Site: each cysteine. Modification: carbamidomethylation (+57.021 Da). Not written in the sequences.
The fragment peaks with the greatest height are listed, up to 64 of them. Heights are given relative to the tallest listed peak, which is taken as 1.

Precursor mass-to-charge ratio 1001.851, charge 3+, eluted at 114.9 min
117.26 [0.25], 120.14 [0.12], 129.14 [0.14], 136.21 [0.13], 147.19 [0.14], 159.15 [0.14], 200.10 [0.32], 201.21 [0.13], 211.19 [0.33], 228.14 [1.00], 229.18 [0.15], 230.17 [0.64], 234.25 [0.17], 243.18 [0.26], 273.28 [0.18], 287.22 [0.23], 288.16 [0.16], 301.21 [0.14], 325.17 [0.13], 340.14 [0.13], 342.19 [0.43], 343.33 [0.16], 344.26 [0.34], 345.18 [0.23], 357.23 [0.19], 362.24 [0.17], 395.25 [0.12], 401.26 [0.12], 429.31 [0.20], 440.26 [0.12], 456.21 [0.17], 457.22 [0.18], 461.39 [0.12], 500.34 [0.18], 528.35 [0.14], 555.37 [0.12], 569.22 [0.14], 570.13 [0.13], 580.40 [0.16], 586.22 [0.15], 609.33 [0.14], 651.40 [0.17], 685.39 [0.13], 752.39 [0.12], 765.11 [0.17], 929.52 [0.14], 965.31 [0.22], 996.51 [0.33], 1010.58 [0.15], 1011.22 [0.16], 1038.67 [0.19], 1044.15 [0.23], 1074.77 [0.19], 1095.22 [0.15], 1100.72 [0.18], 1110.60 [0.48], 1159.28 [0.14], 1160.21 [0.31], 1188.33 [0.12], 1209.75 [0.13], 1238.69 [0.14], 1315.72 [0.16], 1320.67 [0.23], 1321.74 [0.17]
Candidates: {"VQNWTDALFSLTVHAPINPFTAGQFTK": "99%"}
Molecular formula: C140H207N35O39; Calculated mass: 3002.5290 Da; Bonds covered: 16 of 26; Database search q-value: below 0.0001; Measured neutral mass: 3002.531 Da
Ions assigned: imm(F) 120.14 | y1-H2O 129.14 | y1 147.19 | imm(W) 159.15 | a2 200.10 | b2-NH3 211.19 | b2 228.14 | y2-H2O 230.17 | b3-NH3 325.17 | b3 342.19 | y3 395.25 | b4 528.35 | y5 580.40 | y6 651.40 | y7 752.39 | y14++ 765.11 | y18++ 965.31 | y9 996.51 | y19++ 1038.67 | b19-H2O++ 1044.15 | y20++ 1095.22 | y10 1110.60 | y22++ 1188.33 | y23++ 1238.69 | y12 1320.67 | y12 isotope 1321.74

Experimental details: Sample conditions: organism: Salmonella enterica serovar Typhimurium; material: cells; medium: M9CA medium with glucose. Enzymatic digestion was performed using trypsin. The spectra were recorded on Orbitrap Fusion Lumos. Fragments were measured at unit resolution, so match them within 0.5 m/z.